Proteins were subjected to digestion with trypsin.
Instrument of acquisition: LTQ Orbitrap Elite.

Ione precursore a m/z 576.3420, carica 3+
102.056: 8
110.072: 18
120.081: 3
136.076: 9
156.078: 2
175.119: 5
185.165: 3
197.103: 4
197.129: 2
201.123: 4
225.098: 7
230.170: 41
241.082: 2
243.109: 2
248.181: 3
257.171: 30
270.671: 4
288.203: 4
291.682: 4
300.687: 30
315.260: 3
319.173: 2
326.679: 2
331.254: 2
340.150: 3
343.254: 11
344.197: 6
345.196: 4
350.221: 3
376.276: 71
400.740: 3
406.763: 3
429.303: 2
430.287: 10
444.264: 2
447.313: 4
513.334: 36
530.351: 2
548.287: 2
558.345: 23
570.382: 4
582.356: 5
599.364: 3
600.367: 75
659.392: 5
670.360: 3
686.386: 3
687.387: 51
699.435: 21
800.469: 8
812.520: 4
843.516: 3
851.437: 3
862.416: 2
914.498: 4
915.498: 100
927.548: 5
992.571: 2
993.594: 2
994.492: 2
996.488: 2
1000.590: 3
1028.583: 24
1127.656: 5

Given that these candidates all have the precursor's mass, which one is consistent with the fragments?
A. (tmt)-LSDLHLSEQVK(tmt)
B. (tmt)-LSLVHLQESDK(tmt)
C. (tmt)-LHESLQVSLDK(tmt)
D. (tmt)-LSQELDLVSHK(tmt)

Choose D, (tmt)-LSQELDLVSHK(tmt). Matching b and y ions: 3 for A, 3 for B, 2 for C and 18 for D.

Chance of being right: 0.99
Peak labels:
immonium E 102.056
immonium H 110.072
internal SH-28 197.103
internal SH 225.098
tag ion 230.170
y2^2 257.171
y3-18^2 291.682
y3^2 300.687
a1 315.260
b1 343.254
y4^2 350.221
y1 376.276
y5^2 406.763
b2 430.287
y2 513.334
a3 530.351
b3 558.345
y3-18 582.356
y3 600.367
a4 659.392
b4-17 670.360
b4 687.387
y4 699.435
b5 800.469
y5 812.520
b6 915.498
y6 927.548
a7 1000.590
b7 1028.583
b8 1127.656